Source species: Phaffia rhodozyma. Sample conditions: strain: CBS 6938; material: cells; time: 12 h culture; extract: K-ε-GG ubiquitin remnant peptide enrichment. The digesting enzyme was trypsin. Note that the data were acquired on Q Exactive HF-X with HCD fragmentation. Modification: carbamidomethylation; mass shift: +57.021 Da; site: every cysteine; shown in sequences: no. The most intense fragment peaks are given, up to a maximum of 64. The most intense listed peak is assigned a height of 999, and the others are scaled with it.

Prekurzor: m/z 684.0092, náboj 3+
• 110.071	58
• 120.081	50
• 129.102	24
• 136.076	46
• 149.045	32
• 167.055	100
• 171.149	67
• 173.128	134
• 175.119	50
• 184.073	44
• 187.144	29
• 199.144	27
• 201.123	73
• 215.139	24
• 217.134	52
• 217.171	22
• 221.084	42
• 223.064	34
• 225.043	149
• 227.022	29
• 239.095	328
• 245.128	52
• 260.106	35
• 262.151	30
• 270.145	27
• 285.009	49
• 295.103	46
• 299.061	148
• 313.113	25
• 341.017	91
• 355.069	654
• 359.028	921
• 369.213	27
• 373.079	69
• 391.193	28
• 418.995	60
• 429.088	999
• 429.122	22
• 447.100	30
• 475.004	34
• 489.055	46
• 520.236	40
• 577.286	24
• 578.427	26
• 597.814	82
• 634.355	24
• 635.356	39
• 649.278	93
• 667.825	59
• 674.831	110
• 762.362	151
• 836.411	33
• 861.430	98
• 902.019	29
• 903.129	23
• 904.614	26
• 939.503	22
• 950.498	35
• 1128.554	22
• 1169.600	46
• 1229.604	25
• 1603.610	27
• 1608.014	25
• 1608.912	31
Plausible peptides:
1. TVSVVCTGANSLVLEESER	good
Modified residues: only the fixed ones | Share of listed intensity explained: 13% | Source protein: T-complex protein 1 subunit delta (A0A0F7SVP9) | Measured neutral mass: 2049.006 Da
What each peak is:
a2 173.128
y1 175.119
b2 201.123
b3-H2O 270.145
b4-H2O 369.213
y3 391.193
y4 520.236
y5 649.278
y6 762.362
y7 861.430
y11-NH3 1229.604